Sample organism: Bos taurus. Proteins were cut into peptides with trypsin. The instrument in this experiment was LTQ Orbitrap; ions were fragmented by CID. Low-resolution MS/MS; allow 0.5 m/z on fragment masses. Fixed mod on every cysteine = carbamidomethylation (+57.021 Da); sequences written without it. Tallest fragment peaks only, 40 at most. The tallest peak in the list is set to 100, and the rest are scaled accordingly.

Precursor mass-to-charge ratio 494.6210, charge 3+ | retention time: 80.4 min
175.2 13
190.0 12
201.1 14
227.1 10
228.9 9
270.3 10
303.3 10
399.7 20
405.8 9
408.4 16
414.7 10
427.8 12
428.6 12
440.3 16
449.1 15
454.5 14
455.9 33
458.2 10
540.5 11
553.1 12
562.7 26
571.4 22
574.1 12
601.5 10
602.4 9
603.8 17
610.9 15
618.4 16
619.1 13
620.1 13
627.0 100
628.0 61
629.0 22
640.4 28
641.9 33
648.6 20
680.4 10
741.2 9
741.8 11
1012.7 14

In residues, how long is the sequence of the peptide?
13 amino acid residues.

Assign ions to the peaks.
mz,ion
175.2,y1 +R
303.3,y2 +Q
440.3,y3 +H
640.4,y5 +SL
427.8,y7²⁺ +LT
1012.7,y9 +SA
571.4,y10²⁺ +E

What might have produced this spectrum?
{"VKIESALTSLHQR": "secure, 99%"}